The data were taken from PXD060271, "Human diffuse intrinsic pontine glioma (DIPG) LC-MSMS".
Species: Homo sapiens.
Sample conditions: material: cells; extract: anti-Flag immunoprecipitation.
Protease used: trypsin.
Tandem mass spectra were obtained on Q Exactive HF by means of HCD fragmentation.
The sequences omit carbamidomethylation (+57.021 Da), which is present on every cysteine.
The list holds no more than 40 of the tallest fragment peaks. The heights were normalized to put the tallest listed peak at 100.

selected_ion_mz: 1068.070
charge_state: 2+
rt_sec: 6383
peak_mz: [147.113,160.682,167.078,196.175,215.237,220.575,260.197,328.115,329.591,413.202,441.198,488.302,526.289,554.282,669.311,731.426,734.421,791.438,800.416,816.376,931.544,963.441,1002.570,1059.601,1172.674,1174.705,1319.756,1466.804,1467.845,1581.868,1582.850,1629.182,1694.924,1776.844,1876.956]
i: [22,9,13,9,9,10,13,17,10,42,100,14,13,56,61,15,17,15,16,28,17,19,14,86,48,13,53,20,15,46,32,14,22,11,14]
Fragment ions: 147.113: y1, 260.197: y2, 328.115: b3, 413.202: a4, 441.198: b4, 488.302: y4, 526.289: a5, 554.282: b5, 669.311: b6, 731.426: y6, 791.438: y14++, 816.376: b7, 931.544: y8, 963.441: b8, 1002.570: y9, 1059.601: y10, 1172.674: y11, 1319.756: y12, 1466.804: y13, 1581.868: y14, 1694.924: y15, 1776.844: b16
Sequence: [Glu->pyro-Glu]-ESEIIDFFLGASLKDEVLK, probability 0.75
Observed mass: 2134.125 Da